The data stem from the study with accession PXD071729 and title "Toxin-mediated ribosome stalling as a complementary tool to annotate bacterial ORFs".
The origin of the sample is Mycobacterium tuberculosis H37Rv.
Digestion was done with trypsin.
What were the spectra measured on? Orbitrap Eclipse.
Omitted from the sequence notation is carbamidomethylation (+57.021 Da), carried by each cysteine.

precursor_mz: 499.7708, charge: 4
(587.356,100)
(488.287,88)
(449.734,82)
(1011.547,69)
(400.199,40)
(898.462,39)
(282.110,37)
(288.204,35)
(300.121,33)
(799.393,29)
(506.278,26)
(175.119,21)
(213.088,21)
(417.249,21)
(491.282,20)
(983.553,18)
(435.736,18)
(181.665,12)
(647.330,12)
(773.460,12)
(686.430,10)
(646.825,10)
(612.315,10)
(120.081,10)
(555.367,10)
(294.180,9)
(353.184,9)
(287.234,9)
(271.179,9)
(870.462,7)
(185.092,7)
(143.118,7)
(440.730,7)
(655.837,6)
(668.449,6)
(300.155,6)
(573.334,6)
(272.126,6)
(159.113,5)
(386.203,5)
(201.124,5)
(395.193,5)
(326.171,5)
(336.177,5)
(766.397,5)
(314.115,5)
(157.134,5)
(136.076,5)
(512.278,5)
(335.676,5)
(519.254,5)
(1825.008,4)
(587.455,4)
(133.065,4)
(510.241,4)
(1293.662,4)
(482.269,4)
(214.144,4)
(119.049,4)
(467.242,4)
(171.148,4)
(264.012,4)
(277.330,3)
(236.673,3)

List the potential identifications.
RFHATGEVLPDSVVAELR - 99%

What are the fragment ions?
  120.08 F immonium
  175.12 y1
  185.09 internal PD-CO
  213.09 internal PD
  271.18 y2-NH3
  282.11 internal PDS-H2O
  288.20 y2
  294.18 y5++
  300.12 internal PDS
  300.16 b8+++
  326.17 internal LPD
  335.68 b6++
  400.20 b7++
  417.25 y3
  435.74 y8-H2O++
  440.73 b8-H2O++
  449.73 b8++
  488.29 y4
  506.28 b9++
  512.28 b4
  587.36 y5
  612.32 b11++
  646.83 b12-H2O++
  647.33 b12-NH3++
  655.84 b12++
  686.43 y6
  773.46 y7
  799.39 b7
  870.46 y8-H2O
  898.46 b8
  983.55 a9
  1011.55 b9

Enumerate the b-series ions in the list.
b4, b6, b7, b8, b9, b11 and b12.

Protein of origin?
3-isopropylmalate dehydrogenase (leuB, P9WKK9), residues 41 to 58.

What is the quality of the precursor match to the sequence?
The mass error is +0.2 ppm, as the calculated m/z is 499.7707.

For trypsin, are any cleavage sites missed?
No cut occurred after R1, so the count is 1.